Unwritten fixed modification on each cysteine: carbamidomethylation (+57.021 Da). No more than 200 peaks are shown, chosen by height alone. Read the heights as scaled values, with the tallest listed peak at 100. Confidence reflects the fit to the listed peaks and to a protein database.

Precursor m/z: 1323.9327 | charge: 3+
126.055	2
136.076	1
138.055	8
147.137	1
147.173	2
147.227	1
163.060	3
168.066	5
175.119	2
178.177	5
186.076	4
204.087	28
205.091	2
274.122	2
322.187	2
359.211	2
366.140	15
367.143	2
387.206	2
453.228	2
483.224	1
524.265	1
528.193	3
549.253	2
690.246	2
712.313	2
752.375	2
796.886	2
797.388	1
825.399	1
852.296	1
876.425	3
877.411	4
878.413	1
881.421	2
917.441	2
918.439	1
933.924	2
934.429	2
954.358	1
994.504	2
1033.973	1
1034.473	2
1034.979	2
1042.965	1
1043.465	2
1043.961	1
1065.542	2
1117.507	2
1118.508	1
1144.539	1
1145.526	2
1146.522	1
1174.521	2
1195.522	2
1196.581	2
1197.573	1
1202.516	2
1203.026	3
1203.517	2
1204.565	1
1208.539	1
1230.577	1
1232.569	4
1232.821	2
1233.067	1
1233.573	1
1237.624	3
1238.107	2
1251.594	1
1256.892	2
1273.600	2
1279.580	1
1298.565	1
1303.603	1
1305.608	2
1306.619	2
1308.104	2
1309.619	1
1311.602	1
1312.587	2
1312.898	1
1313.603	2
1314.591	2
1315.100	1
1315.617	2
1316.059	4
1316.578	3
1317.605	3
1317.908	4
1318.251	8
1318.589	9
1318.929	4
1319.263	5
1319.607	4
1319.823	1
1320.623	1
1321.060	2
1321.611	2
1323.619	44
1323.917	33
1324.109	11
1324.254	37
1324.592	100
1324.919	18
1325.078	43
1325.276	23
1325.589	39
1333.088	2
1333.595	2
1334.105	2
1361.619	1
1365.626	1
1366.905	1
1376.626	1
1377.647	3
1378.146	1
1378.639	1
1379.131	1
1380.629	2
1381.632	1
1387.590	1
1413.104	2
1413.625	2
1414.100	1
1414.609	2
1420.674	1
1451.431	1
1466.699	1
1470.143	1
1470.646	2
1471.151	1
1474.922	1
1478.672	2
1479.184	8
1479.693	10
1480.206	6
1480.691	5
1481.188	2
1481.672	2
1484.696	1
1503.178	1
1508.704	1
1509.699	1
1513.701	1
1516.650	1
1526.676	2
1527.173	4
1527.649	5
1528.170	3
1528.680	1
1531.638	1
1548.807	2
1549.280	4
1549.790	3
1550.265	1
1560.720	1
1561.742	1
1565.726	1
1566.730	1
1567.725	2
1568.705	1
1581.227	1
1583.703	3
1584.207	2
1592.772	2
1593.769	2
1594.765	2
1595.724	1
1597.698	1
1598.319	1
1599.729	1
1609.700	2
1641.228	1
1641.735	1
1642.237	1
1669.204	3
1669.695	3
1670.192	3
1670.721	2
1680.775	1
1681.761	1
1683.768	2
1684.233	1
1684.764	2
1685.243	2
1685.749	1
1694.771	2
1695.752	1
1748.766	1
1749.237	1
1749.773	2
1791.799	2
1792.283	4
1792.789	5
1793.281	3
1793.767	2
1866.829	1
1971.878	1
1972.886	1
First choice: MAAISESNIN(+0.98)LCGSHCGVSIGEDGPSQ(+0.98)MALEDLAMFR
Confidence: 0.60
Other candidates: MAAISESNINLCGSHCGVSIGEDGPSQ(+0.98)MALEDLAMFR at M+1, probability 0.25; none of these, probability 0.15
A deamidated peptide is hard to tell from a heavier isotope of the unmodified one.
Measured neutral mass: 3968.776 Da
Peaks accounted for (first sequence): 175.119 (y1), 274.122 (b3), 322.187 (y2), 359.211 (a4), 387.206 (b4), 453.228 (y3), 524.265 (y4), 752.375 (y6), 881.421 (y7), 917.441 (b9), 918.439 (b9 isotope), 994.504 (y8), 1042.965 (b20-H2O(2+)), 1043.465 (b20-H2O(2+) isotope), 1043.961 (b20-H2O(2+) 2nd isotope), 1065.542 (y9), 1196.581 (y10), 1202.516 (b23(2+)), 1203.026 (b23(2+) isotope), 1203.517 (b23(2+) 2nd isotope), 1317.908 (precursor-H2O(3+)), 1318.251 (precursor-H2O(3+) isotope), 1318.589 (precursor-H2O(3+) 2nd isotope), 1318.929 (precursor-H2O(3+) 3rd isotope), 1323.917 (precursor(3+)), 1324.254 (precursor(3+) isotope), 1324.592 (precursor(3+) 2nd isotope), 1324.919 (precursor(3+) 3rd isotope), 1333.088 (y25(2+)), 1333.595 (y25(2+) isotope), 1334.105 (y25(2+) 2nd isotope), 1387.590 (b27(2+)), 1413.104 (y26(2+)), 1509.699 (y13), 1527.173 (y28(2+)), 1583.703 (y29(2+)), 1584.207 (y29(2+) isotope), 1609.700 (b31(2+)), 1681.761 (y15), 1684.233 (y31(2+)), 1748.766 (y32(2+)), 1792.283 (y33(2+)), 1792.789 (y33(2+) isotope), 1793.281 (y33(2+) 2nd isotope)

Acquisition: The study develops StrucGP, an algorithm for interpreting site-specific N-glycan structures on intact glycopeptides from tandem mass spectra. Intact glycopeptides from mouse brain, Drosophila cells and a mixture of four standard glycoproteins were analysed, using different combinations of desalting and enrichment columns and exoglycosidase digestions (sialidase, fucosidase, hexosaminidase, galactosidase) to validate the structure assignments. The sample: organism: Mus musculus; material: brain; treatment: sialidase. Protease: trypsin. Fragmentation by HCD; spectra measured on Orbitrap Fusion Lumos.